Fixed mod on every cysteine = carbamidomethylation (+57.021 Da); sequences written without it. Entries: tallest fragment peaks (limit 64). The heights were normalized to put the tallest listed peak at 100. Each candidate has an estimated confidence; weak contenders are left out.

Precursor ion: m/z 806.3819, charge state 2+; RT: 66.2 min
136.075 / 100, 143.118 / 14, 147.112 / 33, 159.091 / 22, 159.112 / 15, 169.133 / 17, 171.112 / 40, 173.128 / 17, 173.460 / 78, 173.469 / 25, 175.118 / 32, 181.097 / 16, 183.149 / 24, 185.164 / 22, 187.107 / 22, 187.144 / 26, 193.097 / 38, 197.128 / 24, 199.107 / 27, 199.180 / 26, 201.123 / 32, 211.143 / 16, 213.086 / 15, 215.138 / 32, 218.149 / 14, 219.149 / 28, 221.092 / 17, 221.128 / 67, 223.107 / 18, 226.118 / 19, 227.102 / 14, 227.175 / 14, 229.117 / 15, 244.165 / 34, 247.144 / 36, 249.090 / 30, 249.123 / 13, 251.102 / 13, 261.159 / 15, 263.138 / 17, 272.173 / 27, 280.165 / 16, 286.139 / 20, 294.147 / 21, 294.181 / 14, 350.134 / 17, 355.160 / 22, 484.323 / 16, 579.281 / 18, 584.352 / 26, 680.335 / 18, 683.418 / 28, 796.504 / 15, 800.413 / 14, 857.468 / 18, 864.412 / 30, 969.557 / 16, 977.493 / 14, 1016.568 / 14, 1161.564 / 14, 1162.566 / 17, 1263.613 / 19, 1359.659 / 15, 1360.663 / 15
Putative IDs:
- SDIGDFLGIDGEVM(+15.99)K [90%]
Monoisotopic mass: 1610.7498 Da
Peak assignments:
- 147.112: y1
- 864.412: y8
- 355.160: b4-H2O
- 294.147: y2
- 579.281: y5
- 800.413: y8-CH4SO
- 977.493: y9

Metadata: Mouse cecal microbial communities were incubated anaerobically in diluted medium with inulin, either unlabeled or uniformly 13C-labeled, to trace substrate assimilation into proteins by proteomic stable isotope probing. Samples were taken over a 24-hour time course (0–24 h) with biological replicates and analysed by label-free metaproteomics. Proteins were digested with trypsin. Run on Orbitrap Fusion, fragmented with HCD.